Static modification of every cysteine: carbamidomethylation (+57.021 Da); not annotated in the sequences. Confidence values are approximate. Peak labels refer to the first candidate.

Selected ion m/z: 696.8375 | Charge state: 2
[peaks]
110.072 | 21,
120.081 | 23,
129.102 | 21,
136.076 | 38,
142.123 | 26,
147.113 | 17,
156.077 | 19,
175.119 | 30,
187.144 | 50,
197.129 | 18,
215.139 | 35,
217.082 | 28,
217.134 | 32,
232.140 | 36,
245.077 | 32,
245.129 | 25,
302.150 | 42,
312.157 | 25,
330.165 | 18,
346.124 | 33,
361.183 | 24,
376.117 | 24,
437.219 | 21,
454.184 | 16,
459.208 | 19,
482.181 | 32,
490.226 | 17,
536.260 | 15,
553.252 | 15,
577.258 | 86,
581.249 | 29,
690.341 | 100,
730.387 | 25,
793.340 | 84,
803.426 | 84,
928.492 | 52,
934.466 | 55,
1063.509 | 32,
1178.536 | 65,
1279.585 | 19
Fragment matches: 175.119 -> y1; 232.140 -> y2; 361.183 -> y3; 490.226 -> y4; 577.258 -> y5; 690.341 -> y6; 803.426 -> y7; 934.466 -> y8; 1063.509 -> y9; 1178.536 -> y10; 1279.585 -> y11; 215.139 -> b2; 330.165 -> b3; 459.208 -> b4; 197.129 -> b2-H2O; 312.157 -> b3-H2O; 187.144 -> a2; 217.082 -> int. TD; 245.077 -> int. DE; 245.129 -> int. ML; 346.124 -> int. TDE; 376.117 -> int. DEM
Call: LTDEMLLSEEGR
Reliability: 0.99
Modified residues: none; Formula: C57H97N15O23S; Calculated monoisotopic mass: 1391.6602 Da; Mass error: +0.1 ppm; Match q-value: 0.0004; Stretches of unproven order: none

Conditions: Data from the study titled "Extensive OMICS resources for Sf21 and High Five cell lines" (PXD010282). Species in the dataset: Spodoptera frugiperda and Trichoplusia ni. The protease used was trypsin. The peak lists were processed by MaxQuant, which moves fragments of known charge to their 1+ m/z.